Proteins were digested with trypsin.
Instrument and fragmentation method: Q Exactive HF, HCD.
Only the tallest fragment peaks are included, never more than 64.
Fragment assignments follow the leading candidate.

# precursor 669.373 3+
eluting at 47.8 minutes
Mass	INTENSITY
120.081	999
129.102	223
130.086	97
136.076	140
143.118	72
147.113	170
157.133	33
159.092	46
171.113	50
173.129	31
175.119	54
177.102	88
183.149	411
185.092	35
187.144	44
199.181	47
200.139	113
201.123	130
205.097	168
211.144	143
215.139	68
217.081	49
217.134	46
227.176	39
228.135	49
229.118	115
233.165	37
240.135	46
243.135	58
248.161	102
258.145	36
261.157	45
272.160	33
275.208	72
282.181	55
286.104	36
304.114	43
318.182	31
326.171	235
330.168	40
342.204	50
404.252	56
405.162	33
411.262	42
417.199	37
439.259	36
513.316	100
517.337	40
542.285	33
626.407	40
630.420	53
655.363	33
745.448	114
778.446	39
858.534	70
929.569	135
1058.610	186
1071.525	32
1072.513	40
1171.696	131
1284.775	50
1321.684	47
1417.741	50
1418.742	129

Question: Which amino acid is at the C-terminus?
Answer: Residue: lysine (K).

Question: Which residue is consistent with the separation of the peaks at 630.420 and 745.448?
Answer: It works out to 115.028, which fits aspartate (D) (residue mass 115.027).

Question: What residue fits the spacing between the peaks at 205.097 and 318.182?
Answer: The spacing comes out at 113.085. That corresponds to leucine or isoleucine (L/I), residue mass 113.084.

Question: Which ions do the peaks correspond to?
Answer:
| m/z | ion |
|---|---|
| 147.113 | y1 |
| 275.208 | y2 |
| 404.252 | y3 |
| 517.337 | y4 |
| 630.420 | y5 |
| 745.448 | y6 |
| 858.534 | y7 |
| 929.569 | y8 |
| 1058.610 | y9 |
| 1171.696 | y10 |
| 1284.775 | y11 |
| 205.097 | b2 |
| 318.182 | b3 |
| 129.102 | y1-18 |
| 130.086 | y1-17 |
| 177.102 | a2 |
| 143.118 | int. GL-28 |
| 171.113 | int. GL |
| 187.144 | int. LT-28 |
| 199.181 | int. LL-28 |
| 201.123 | int. LD-28 |
| 215.139 | int. LT |
| 217.081 | int. SE |
| 227.176 | int. LL |
| 229.118 | int. LD |
| 240.135 | int. EK-18 |
| 243.135 | int. EL |
| 258.145 | int. EK |
| 272.160 | int. GLT |
| 286.104 | int. SSE-18 |
| 304.114 | int. SSE |
| 330.168 | int. SEL |
| 342.204 | int. LDL |
| 405.162 | int. TSSE |
| 417.199 | int. SSEL |
| 120.081 | F immonium |

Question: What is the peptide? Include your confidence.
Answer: FGLTSSELLEALDLIEKK
Confidence: 99%

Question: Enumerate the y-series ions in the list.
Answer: y1, y2, y3, y4, y5, y6, y7, y8, y9, y10 and y11.

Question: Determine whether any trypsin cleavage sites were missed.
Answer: 1 missed: after K17.

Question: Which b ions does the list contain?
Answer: b2 and b3.

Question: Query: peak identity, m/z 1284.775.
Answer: The signal at m/z 1284.775 corresponds to y11, namely the last 11 residues (LLEALDLIEKK), charge 1+.